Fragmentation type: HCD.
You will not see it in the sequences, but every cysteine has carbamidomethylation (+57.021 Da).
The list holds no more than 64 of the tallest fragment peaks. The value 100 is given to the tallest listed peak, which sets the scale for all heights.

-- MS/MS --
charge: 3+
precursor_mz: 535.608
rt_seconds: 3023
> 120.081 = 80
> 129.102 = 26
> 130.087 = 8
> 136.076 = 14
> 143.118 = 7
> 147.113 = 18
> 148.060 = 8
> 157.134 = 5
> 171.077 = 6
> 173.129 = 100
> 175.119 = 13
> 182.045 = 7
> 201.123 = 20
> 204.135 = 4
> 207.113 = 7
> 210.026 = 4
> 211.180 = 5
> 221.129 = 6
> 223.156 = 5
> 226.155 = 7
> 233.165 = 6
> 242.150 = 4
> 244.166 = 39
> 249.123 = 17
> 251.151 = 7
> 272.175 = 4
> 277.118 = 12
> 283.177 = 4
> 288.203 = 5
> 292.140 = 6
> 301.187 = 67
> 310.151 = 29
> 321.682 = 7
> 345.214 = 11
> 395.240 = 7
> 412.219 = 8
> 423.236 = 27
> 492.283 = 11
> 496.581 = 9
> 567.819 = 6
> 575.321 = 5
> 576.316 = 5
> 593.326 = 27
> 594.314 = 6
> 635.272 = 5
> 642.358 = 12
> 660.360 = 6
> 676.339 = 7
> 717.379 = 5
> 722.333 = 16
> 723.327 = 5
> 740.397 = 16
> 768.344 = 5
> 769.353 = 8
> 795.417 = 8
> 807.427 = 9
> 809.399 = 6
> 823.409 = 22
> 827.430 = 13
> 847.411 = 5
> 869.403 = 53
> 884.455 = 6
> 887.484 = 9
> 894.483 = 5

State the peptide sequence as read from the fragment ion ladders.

Precursor m/z 535.608 at 3+ works out to 1603.802 Da neutral mass.

y-ion ladder, read starting at the C-terminus, from H2O plus a proton (19.018):
y1 147.113: +128.095 = K
y2 244.166: +97.053 = P
y3 345.214: +101.048 = T
y4 492.283: +147.069 = F
y5 593.326: +101.043 = T
y6 740.397: +147.071 = F
y7 827.430: +87.033 = S
y8 884.455: +57.025 = G
Going from the last y ion to the whole peptide (MH+): 720.35 = a gap, left open

b series | from N-terminus | start H+ (1.007):
b 310.151: +309.144 = a gap, left open
b 423.236: +113.085 = L/I

The complement of y 884.455 lies 298.13 from b 423.236: a gap, left open

Putting the steps together: (309.144 Da)L(298.13 Da)GSFTFTPK. This is not a full sequence. Any L could be I.

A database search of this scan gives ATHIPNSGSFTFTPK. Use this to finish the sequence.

309.144 Da is ATH, whose residues add up to 309.144.
298.13 Da is PNS, whose residues add up to 298.128.
Whole peptide: calculated 1603.799 Da, measured 1603.802.

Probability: 99%
Peak assignments: 120.08 [imm F], 129.10 [y1-H2O], 130.09 [y1-NH3], 147.11 [y1], 226.16 [y2-H2O], 244.17 [y2], 292.14 [b3-H2O], 310.15 [b3], 345.21 [y3], 395.24 [a4], 412.22 [int(IPNS)], 423.24 [b4], 492.28 [y4], 575.32 [y5-H2O], 593.33 [y5], 740.40 [y6], 827.43 [y7], 847.41 [b9-H2O], 884.46 [y8]